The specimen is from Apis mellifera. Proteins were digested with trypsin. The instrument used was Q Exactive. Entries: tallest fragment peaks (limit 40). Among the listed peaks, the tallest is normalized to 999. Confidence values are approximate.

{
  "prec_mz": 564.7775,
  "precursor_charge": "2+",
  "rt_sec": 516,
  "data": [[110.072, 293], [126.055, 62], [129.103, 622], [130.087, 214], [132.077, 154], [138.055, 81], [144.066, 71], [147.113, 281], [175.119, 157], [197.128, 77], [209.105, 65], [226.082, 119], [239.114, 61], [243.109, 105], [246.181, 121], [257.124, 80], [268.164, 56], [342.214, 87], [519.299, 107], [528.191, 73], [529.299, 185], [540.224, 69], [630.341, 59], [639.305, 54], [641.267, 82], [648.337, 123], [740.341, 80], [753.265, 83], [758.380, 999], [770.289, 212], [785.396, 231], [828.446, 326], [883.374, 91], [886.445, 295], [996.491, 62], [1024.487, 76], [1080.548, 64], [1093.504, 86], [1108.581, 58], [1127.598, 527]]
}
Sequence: NQTHEC[Carbamidomethyl]IVK
Certainty: very high
Chemical formula: C46H77N15O16S
Calculated mass: 1127.5393 Da
Precursor error: +1.0 ppm
Share of listed intensity explained: 47%
Backbone bonds with an ion: 7 of 8
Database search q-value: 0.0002
Protein match: DnaJ homolog subfamily C member 11 (409991, A0A7M7R487)
Protein positions: 536-544
Taxon: Apis mellifera
Neutral mass: 1127.540 Da
Order not fixed by the main ion series: N1-Q2
Ions assigned:
110.072: Imm-H
129.103: y1-H2O
130.087: y1-NH3
147.113: y1
226.082: b2-NH3
243.109: b2
246.181: y2
519.299: y4
528.191: internal THEC[Carbamidomethyl]
540.224: internal HEC[Carbamidomethyl]I
648.337: y5
753.265: b6-NH3
770.289: b6
785.396: y6
883.374: b7
886.445: y7
996.491: y8-H2O